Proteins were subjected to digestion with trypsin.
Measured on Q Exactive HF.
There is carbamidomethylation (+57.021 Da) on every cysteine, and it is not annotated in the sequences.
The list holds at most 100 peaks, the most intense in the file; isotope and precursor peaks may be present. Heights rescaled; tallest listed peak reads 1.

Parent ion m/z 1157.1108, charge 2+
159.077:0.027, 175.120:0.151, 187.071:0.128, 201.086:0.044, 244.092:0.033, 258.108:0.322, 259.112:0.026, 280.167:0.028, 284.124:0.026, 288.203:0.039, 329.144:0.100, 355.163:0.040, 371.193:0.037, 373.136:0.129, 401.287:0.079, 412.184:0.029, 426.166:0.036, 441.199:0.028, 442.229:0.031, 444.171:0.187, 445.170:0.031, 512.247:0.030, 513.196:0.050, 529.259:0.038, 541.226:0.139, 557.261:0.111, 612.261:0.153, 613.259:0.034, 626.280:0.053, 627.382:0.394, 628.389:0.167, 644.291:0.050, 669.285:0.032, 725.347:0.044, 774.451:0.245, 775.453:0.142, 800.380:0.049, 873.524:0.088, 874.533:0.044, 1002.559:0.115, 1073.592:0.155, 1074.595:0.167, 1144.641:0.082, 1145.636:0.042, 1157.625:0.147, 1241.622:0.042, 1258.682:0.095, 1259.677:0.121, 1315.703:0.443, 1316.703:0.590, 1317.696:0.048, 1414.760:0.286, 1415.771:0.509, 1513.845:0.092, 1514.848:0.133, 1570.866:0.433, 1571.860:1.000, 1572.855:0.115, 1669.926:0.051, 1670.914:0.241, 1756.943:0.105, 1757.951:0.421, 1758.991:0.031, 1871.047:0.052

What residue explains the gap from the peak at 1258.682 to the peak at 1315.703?
Subtraction gives 57.021, which matches the residue mass of glycine (G) (57.021).

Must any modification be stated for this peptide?
No, there is none to report.

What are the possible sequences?
DAGEALSVGVVGNAAEVFPELLR
Certainty: confident, 99%

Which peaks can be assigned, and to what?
[(159.077, "a2"), (175.120, "y1"), (187.071, "b2"), (201.086, "internal EA"), (244.092, "b3"), (258.108, "internal AGE"), (259.112, "internal AGE isotope"), (288.203, "y2"), (329.144, "internal AGEA"), (371.193, "internal GEAL"), (373.136, "b4"), (401.287, "y3"), (426.166, "b5-H2O"), (444.171, "b5"), (445.170, "b5 isotope"), (529.259, "a6"), (557.261, "b6"), (626.280, "b7-H2O"), (627.382, "y5"), (628.389, "y5 isotope"), (644.291, "b7"), (725.347, "b8-H2O"), (774.451, "y6"), (775.453, "y6 isotope"), (800.380, "b9"), (873.524, "y7"), (874.533, "y7 isotope"), (1002.559, "y8"), (1073.592, "y9"), (1074.595, "y9 isotope"), (1144.641, "y10"), (1145.636, "y10 isotope"), (1258.682, "y11"), (1259.677, "y11 isotope"), (1315.703, "y12"), (1316.703, "y12 isotope"), (1317.696, "y12 2nd isotope"), (1414.760, "y13"), (1513.845, "y14"), (1514.848, "y14 isotope"), (1570.866, "y15"), (1669.926, "y16"), (1756.943, "y17")]

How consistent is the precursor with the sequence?
Error +2.5 ppm vs. calculated m/z 1157.1079.